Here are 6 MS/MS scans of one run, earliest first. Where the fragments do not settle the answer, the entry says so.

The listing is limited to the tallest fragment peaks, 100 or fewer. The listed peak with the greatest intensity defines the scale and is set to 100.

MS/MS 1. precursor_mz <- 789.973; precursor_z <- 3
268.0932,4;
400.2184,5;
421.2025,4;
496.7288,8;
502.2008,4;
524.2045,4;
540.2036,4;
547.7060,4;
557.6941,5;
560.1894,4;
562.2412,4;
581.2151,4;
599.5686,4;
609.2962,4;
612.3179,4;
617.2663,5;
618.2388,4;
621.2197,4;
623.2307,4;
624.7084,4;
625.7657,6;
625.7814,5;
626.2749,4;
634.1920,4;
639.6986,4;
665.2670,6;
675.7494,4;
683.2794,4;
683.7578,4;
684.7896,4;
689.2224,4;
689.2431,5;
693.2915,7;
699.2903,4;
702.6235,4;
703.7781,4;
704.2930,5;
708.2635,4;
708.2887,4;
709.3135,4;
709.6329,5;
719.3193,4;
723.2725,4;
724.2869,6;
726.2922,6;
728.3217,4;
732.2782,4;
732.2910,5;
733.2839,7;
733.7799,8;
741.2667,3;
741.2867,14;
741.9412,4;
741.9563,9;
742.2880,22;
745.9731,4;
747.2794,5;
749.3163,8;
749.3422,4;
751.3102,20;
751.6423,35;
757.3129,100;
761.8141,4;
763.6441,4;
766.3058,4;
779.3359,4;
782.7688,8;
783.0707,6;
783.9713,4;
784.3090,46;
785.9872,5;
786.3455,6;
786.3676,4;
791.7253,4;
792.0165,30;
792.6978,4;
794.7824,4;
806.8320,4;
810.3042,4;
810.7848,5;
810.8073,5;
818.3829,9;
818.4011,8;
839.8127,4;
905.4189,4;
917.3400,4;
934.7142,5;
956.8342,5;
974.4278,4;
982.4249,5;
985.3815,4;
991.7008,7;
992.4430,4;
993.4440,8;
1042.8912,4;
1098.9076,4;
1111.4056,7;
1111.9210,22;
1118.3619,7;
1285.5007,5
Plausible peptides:
#1 REAYNDS(ph)SDEESSSHHGPGVQ - toss-up, 45%
#2 REAYNDSS(ph)DEESSSHHGPGVQ - long shot, 30%
Annotation under the best match: 400.2184: y4 | 818.3829: y8 | 905.4189: y9 | 992.4430: y10 | 496.7288: y10++ | 625.7657: y12++ | 683.2794: y13++ | 810.3042: y15++ | 749.3163: b6 | 1118.3619: b9 | 1111.4056: b20++ | 974.4278: y10-H2O | 617.2663: b5-NH3 | 732.2910: b6-NH3 | 810.7848: b14-NH3++ | 757.3129: parent-H3PO4+++ | 783.9713: parent-H2O+++ | 784.3090: parent-NH3+++ | 810.8073: y15++ isotope

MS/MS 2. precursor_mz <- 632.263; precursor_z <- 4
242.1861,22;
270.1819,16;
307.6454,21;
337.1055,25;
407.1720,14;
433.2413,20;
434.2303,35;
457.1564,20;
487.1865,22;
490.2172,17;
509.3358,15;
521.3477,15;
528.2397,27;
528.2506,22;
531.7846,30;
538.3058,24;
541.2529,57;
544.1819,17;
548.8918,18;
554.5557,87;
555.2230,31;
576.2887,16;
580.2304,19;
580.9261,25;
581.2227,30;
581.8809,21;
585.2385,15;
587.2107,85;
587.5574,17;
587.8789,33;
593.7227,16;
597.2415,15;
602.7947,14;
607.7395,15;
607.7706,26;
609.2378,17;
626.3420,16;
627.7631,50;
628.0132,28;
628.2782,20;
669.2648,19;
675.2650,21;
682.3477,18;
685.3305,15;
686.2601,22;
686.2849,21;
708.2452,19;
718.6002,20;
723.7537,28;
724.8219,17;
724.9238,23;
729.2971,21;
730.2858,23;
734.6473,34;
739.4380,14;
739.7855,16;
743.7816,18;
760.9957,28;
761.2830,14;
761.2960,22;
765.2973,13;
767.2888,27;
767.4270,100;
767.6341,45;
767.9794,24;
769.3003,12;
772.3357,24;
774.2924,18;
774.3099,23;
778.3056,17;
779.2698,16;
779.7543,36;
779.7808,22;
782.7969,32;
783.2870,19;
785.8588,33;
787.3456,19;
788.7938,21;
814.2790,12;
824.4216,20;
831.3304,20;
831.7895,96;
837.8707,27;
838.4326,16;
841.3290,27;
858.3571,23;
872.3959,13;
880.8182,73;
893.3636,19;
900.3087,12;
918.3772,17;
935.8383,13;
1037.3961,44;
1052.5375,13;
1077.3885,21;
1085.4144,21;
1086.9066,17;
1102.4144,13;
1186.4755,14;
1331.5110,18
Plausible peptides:
#1 LLKPGEEPSEYT(ph)DEEDTKDHN - long shot, 25%
#2 LLKPGEEPSEY(ph)TDEEDTKDHN - long shot, 5%
Annotation under the best match: 307.6454: y5++ | 729.2971: y6 | 858.3571: y7 | 1102.4144: y9 | 723.7537: y11++ | 831.7895: y13++ | 587.2107: y14+++ | 767.2888: y19+++ | 509.3358: b5 | 767.4270: b7 | 841.3290: y7-NH3 | 1085.4144: y9-NH3 | 779.2698: y12-H2O++ | 779.7543: y12-NH3++ | 782.7969: y13-H3PO4++ | 831.3304: y14-H3PO4++ | 935.8383: y15-H2O++ | 1037.3961: y18-H3PO4++ | 1077.3885: y18-H2O++ | 531.7846: b10-H2O++ | 785.8588: b14-H3PO4++ | 607.7706: parent-H3PO4++++ | 627.7631: parent-H2O++++ | 628.0132: parent-NH3++++

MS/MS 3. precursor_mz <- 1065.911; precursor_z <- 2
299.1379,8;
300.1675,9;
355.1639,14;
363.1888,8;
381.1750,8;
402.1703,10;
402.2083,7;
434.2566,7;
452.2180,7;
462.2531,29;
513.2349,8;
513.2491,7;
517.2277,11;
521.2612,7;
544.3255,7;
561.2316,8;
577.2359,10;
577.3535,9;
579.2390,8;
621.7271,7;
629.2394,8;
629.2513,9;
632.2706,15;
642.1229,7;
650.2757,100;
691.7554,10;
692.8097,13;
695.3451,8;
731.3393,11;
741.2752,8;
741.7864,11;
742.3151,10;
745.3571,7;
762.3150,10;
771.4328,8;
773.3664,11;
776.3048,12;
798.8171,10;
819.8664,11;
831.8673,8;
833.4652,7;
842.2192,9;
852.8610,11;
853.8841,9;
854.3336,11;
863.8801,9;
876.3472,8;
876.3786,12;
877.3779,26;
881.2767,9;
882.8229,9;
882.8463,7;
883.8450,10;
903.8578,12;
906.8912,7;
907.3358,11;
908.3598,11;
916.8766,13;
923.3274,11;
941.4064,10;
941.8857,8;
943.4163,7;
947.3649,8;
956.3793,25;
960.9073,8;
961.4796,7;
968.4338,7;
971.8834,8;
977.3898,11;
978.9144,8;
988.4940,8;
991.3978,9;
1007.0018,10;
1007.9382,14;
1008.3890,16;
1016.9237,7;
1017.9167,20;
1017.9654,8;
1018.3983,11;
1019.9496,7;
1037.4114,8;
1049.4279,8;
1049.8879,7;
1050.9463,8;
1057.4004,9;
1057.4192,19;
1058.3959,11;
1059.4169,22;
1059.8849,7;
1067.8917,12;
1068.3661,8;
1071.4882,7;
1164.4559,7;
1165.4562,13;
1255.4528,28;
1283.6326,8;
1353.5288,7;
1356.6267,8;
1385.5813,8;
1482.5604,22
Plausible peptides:
#1 RHS(ph)VSEMTSC(cam)PEPQGFSD - very likely, 85%
Modified residues: phosphorylation on S3 and carbamidomethylation on C10; Share of listed intensity explained: 26%; Bonds covered: 5 of 17; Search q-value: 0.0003
Annotation: 650.2757: y6 | 876.3786: y8 | 776.3048: b6 | 907.3358: b7 | 1008.3890: b8 | 1255.4528: b10 | 741.2752: b12++ | 632.2706: y6-H2O | 1018.3983: y9-H2O | 363.1888: b3-H3PO4 | 462.2531: b4-H3PO4 | 629.2513: b5-H2O | 579.2390: b10-H3PO4++ | 906.8912: b16-H3PO4++ | 947.3649: b16-NH3++ | 1016.9237: parent-H3PO4++ | 1057.4004: parent-NH3++

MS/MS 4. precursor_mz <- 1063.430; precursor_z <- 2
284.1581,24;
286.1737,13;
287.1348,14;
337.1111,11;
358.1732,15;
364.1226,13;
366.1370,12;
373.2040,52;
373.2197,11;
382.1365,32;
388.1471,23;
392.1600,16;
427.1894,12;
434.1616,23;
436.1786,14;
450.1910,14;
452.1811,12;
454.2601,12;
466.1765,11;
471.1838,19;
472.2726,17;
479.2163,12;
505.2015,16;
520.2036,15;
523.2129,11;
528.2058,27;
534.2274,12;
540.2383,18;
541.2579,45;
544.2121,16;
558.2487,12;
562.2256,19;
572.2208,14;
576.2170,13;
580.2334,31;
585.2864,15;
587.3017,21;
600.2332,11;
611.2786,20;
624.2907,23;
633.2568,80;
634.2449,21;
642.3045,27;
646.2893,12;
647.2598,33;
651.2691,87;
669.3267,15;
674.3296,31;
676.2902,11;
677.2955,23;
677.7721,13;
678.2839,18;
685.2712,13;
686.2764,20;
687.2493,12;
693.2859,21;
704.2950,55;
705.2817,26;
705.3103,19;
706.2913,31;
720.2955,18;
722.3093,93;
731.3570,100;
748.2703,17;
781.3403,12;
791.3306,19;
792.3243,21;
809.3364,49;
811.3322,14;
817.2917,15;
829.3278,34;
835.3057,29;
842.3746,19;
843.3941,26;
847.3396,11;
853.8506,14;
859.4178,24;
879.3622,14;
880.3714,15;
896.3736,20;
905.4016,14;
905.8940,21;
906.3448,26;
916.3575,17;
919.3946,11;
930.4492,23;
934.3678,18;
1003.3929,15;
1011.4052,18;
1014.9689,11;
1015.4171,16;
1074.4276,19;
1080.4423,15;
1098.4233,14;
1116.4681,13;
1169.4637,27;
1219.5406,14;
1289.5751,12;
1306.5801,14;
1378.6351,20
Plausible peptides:
#1 GGSYSQAASSN(deam)SAQGSDVSLT(ph)A - very likely, 90%
Modified residues: deamidation on N11 and phosphorylation on T21; Share of listed intensity explained: 51%; Bonds covered: 12 of 21
Annotation: 471.1838: y4 | 685.2712: y6 | 829.3278: y8 | 452.1811: b5 | 580.2334: b6 | 651.2691: b7 | 722.3093: b8 | 809.3364: b9 | 896.3736: b10 | 1011.4052: b11 | 1098.4233: b12 | 1169.4637: b13 | 286.1737: y3-H3PO4 | 366.1370: y3-H2O | 373.2040: y4-H3PO4 | 472.2726: y5-H3PO4 | 587.3017: y6-H3PO4 | 674.3296: y7-H3PO4 | 731.3570: y8-H3PO4 | 811.3322: y8-H2O | 859.4178: y9-H3PO4 | 930.4492: y10-H3PO4 | 1219.5406: y13-H3PO4 | 1306.5801: y14-H3PO4 | 434.1616: b5-H2O | 562.2256: b6-H2O | 633.2568: b7-H2O | 634.2449: b7-NH3 | 704.2950: b8-H2O | 705.2817: b8-NH3 | 791.3306: b9-H2O | 792.3243: b9-NH3 | 781.3403: a9 | 287.1348: internal SQA | 358.1732: internal SQAA | 364.1226: internal SLT(ph)-H2O | 382.1365: internal SLT(ph) | 388.1471: internal QGSD

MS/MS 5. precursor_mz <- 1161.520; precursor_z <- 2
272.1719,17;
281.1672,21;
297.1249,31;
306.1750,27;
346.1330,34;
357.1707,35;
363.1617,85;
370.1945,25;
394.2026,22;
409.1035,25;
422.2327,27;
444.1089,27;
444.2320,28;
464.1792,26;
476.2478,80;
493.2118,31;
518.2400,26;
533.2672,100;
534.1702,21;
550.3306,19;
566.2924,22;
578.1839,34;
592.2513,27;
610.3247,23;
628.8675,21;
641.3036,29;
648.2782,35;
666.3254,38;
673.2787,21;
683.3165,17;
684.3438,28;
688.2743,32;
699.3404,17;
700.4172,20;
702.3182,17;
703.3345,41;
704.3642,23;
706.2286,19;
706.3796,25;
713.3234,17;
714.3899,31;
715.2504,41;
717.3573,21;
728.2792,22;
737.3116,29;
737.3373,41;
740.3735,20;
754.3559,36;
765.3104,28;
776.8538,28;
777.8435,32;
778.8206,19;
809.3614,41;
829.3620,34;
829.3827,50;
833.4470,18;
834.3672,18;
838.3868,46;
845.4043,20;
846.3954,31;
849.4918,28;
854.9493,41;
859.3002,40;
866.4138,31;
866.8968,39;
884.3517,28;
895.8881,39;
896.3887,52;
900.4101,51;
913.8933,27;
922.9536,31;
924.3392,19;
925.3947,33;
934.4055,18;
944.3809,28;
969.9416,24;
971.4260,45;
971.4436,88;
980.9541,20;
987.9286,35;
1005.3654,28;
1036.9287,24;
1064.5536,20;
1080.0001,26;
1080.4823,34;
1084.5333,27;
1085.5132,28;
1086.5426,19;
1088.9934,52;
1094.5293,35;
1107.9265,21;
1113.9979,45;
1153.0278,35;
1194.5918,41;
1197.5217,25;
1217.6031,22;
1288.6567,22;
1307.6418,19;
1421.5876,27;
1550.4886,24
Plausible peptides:
#1 YAQLGPSS(ph)PEQLAAGAEEGGGPR - very likely, 90%
#2 YAQLGPS(ph)SPEQLAAGAEEGGGPR - long shot, 10%
Modified residues: phosphorylation on S8; Share of listed intensity explained: 26%; Bonds covered: 11 of 22; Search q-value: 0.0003
Annotation under the best match: 272.1719: y2 | 829.3827: y9 | 900.4101: y10 | 971.4436: y11 | 1084.5333: y12 | 1080.0001: y22++ | 363.1617: b3 | 476.2478: b4 | 533.2672: b5 | 717.3573: b7 | 884.3517: b8 | 683.3165: y7-H2O | 754.3559: y8-H2O | 1194.5918: y13-H2O | 846.3954: y18-H3PO4++ | 346.1330: b3-NH3 | 699.3404: b7-H2O | 1153.0278: parent-NH3++ | 578.1839: internal PSS(ph)PE

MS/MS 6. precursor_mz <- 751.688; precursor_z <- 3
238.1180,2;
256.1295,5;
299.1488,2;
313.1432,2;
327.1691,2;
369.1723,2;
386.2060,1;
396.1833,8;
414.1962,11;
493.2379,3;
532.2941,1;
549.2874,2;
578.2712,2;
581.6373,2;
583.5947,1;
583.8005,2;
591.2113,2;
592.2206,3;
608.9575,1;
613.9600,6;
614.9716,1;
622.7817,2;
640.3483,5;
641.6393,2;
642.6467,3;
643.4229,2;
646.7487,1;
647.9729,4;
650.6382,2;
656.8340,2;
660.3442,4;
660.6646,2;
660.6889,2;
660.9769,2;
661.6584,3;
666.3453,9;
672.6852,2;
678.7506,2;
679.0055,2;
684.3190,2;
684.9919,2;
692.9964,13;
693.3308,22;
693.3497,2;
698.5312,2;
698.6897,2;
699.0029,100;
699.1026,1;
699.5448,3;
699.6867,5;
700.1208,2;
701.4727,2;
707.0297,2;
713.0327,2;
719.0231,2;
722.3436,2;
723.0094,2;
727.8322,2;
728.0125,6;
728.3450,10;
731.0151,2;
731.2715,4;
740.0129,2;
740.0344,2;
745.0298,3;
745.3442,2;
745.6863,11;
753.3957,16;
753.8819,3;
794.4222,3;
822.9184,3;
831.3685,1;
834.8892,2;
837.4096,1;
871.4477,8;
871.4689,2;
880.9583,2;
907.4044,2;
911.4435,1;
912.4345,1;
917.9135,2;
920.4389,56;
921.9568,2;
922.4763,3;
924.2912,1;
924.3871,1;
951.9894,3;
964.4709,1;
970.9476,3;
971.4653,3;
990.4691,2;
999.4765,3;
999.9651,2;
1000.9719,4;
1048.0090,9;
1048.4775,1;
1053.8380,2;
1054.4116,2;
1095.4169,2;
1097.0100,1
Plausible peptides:
#1 ASPGTPGTPELRPTFS(ph)PAFSR - likely, 65%
#2 ASPGTPGT(ph)PELRPTFSPAFSR - long shot, 10%
Annotation under the best match: 920.4389: y16++ | 970.9476: y17++ | 999.4765: y18++ | 1048.0090: y19++ | 699.0029: y19+++ | 728.0125: y20+++ | 256.1295: b3 | 414.1962: b5 | 794.4222: y14-H3PO4++ | 834.8892: y14-NH3++ | 822.9184: y15-H3PO4++ | 871.4477: y16-H3PO4++ | 911.4435: y16-H2O++ | 990.4691: y18-H2O++ | 238.1180: b3-H2O | 396.1833: b5-H2O | 493.2379: b6-H2O | 719.0231: parent-H3PO4+++ | 745.6863: parent-H2O+++ | 728.3450: y20+++ isotope

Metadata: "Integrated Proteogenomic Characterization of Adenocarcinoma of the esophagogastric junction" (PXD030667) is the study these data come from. The sample under study is from Homo sapiens. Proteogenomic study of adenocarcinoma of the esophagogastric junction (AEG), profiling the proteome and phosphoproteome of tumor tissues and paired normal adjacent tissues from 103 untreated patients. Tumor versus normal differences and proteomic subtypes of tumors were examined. Proteins were digested with trypsin. Spectrometer: autoflex.